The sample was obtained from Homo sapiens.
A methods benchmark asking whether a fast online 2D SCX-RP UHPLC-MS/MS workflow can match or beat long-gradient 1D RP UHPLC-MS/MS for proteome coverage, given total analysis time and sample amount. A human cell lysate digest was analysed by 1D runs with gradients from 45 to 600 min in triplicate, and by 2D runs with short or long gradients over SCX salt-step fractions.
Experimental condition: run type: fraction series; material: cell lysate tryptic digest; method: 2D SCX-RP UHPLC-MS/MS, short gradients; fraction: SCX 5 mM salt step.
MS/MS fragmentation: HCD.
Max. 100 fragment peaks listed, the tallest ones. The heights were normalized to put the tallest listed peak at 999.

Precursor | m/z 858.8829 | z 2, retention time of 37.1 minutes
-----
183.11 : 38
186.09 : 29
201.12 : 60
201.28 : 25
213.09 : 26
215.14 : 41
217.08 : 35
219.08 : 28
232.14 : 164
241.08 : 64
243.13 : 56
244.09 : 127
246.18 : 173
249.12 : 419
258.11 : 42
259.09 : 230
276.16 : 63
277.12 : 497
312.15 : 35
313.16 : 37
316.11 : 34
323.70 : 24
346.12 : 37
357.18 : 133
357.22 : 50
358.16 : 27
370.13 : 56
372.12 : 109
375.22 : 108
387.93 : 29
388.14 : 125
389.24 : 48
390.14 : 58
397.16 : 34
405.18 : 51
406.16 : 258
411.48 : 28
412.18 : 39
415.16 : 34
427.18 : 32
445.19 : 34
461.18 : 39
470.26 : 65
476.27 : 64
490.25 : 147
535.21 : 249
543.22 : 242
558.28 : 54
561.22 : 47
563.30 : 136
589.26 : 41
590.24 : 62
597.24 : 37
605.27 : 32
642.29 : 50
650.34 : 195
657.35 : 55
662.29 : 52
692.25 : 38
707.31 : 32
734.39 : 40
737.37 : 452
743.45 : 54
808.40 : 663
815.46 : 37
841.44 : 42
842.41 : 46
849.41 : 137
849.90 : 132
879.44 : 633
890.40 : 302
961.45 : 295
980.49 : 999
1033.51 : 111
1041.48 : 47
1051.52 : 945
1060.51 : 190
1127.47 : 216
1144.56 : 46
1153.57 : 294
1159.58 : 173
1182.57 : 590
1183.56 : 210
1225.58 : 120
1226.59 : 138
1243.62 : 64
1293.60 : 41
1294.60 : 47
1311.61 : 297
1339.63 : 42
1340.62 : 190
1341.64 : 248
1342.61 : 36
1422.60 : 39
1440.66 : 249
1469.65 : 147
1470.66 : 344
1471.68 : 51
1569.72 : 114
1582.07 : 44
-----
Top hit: FEQ[Deamidated]EMATAASSSSLEK
Reliability: 99%
Mods: deamidation on Q3 | Monoisotopic mass: 1715.7560 Da | Mass error: -2.8 ppm | Bond coverage: 13 of 15 | Residues whose order the peaks leave open: F1-E2, E15-K16
Peak labels: 183.11 -> int. SL-H2O | 201.12 -> int. SL | 215.14 -> int. LE-CO | 241.08 -> int. EQ[Deamidated]-H2O | 243.13 -> int. LE | 249.12 -> a2 | 259.09 -> int. EQ[Deamidated] | 276.16 -> y2 | 277.12 -> b2 | 370.13 -> int. EQ[Deamidated]E-H2O | 388.14 -> int. EQ[Deamidated]E | 389.24 -> y3 | 406.16 -> b3 | 476.27 -> y4 | 535.21 -> b4 | 563.30 -> y5 | 650.34 -> y6 | 737.37 -> y7 | 808.40 -> y8 | 879.44 -> y9 | 980.49 -> y10 | 1033.51 -> y11-H2O | 1051.52 -> y11 | 1182.57 -> y12 | 1293.60 -> y13-H2O | 1294.60 -> y13-NH3 | 1311.61 -> y13 | 1440.66 -> y14